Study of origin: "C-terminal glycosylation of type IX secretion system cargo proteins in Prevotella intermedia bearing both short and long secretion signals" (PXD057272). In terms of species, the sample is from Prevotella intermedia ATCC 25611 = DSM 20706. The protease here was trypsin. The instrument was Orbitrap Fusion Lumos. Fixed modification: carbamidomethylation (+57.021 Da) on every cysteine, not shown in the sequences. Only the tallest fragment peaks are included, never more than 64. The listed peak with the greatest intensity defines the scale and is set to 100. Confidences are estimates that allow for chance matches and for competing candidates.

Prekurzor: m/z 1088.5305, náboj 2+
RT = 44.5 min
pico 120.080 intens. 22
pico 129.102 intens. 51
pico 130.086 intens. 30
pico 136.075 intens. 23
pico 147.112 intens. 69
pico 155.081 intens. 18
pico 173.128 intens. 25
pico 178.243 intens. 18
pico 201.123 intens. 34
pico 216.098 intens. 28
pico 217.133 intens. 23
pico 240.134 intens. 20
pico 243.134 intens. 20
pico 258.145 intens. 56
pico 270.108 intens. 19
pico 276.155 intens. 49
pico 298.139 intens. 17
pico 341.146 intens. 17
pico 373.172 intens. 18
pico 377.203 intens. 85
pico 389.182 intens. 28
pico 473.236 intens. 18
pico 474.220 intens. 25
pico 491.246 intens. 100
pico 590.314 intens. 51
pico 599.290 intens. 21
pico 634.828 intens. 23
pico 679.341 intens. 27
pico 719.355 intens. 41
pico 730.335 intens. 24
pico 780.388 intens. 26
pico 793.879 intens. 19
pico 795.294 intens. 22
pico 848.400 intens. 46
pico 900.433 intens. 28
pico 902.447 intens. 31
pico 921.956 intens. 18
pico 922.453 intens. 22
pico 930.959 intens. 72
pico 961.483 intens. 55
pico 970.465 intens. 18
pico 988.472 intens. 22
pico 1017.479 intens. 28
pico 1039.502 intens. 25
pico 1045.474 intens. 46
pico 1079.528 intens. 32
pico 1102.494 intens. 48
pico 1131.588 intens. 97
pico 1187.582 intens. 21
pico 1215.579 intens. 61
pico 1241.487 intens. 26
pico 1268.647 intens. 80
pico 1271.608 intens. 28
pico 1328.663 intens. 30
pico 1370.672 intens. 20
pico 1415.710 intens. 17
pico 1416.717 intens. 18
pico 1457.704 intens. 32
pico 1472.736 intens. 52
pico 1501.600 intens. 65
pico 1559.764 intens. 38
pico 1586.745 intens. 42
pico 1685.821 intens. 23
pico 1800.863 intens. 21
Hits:
1. VTDGPFSGFHGIIEEVNTEK - 0.99
Mass error: -0.9 ppm
Matched intensity: 82%
Bond coverage: 17 of 19
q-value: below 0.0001
From protein: Transcription termination/antitermination protein NusG (nusG, A0A0H5B8A8)
Protein positions: 135-154
Observed mass: 2175.046 Da
Stretches of unproven order: V1-T2, P5-F6
What each peak is: y4 at 491.25 | y10 at 1131.59 | y3 at 377.20 | y11 at 1268.65 | y17++ at 930.96 | y1 at 147.11 | b12 at 1215.58 | y2-H2O at 258.15 | y8 at 961.48 | y13 at 1472.74 | y1-H2O at 129.10 | y5 at 590.31 | y2 at 276.16 | b11 at 1102.49 | y7 at 848.40 | b10 at 1045.47 | b15 at 1586.75 | y6 at 719.36 | y14 at 1559.76 | b2 at 201.12 | b14 at 1457.70 | precursor-H2O++ at 1079.53 | y16++ at 902.45 | b13 at 1328.66 | y1-NH3 at 130.09 | internal GPFS at 389.18 | a10 at 1017.48 | internal NT at 216.10 | b17++ at 900.43 | y14++ at 780.39 | y4-NH3 at 474.22 | a2 at 173.13 | y11++ at 634.83 | b16 at 1685.82 | y17-NH3++ at 922.45 | F immonium at 120.08 | y18++ at 988.47 | a12 at 1187.58 | internal IE at 243.13 | internal DGP at 270.11 | b15++ at 793.88 | y4-H2O at 473.24 | internal GP at 155.08 | b4 at 373.17 | y17-H2O++ at 921.96 | y12 iso1 at 1416.72 | b3-H2O at 298.14 | y12 at 1415.71